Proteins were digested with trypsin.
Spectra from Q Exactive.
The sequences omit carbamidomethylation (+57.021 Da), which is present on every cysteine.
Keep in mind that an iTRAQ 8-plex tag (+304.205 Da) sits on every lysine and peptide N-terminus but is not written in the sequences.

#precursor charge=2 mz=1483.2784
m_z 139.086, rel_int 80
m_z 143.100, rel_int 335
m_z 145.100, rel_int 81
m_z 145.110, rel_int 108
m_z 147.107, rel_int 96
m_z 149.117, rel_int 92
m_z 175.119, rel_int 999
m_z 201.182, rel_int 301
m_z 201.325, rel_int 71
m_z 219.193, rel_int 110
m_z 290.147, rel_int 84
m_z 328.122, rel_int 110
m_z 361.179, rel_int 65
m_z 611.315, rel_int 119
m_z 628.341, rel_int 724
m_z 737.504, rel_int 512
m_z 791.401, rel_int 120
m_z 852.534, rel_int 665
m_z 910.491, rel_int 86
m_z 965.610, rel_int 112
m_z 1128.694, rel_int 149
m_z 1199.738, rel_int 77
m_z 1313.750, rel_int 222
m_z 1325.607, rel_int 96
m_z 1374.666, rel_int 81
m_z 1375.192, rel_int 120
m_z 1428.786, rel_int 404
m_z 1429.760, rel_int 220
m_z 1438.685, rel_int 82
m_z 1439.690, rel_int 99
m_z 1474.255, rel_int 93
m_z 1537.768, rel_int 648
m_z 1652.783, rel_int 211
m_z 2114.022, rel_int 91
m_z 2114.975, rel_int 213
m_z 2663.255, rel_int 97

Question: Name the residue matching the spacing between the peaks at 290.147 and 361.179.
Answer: A residue mass of 71.037, that of alanine (A), matches the observed gap of 71.032.

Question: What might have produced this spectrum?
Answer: KDLYANN(deam)VLSGGTTMYPGIADR - high, 99%

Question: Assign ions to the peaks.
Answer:
175.12  y1
290.15  y2
361.18  y3
611.32  y6-NH3
628.34  y6
737.50  b1
791.40  y7
852.53  b2
965.61  b3
1128.69  b4
1199.74  b5
1313.75  b6
1325.61  y13
1428.79  b7
1438.69  y14
1439.69  y14 isotope
1474.26  p-H2O++
1537.77  y15
1652.78  y16
2114.02  y20